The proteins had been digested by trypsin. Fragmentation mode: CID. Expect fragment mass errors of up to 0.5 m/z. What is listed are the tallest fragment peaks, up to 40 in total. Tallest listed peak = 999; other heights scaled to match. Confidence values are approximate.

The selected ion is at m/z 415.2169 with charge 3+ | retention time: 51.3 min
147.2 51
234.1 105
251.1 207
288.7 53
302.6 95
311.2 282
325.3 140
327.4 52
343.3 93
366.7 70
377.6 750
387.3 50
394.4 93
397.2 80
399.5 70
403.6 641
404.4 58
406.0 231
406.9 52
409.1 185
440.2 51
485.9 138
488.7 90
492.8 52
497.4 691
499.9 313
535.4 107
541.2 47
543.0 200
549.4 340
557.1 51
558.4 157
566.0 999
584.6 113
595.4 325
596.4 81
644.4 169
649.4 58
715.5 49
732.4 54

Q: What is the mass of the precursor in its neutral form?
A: It is 1242.629 Da, since (m/z − 1.00728) × 3 gives that value.

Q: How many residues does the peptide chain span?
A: The peptide has 9 residues.

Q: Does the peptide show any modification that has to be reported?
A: None.

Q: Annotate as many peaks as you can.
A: 147.2 -> y1 +K, 595.4 -> y4 +WYV, 732.4 -> y5 +H, 440.2 -> y6^2+ +F, 497.4 -> y7^2+ +N, 566.0 -> y8^2+ +H, 377.6 -> y8^3+, 251.1 -> b2 +LH, 649.4 -> b5 +NFH, 325.3 -> b5^2+, 499.9 -> b7^2+ +WY, 549.4 -> b8^2+ +V, 409.1 -> y3 or b6-18^2+, 596.4 -> y4 isotope

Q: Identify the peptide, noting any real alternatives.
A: LHNFHWYVK (99%)

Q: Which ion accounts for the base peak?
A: Ion y8^2+ is the peak at m/z 566.0: the last 8 residues (HNFHWYVK), charge 2+.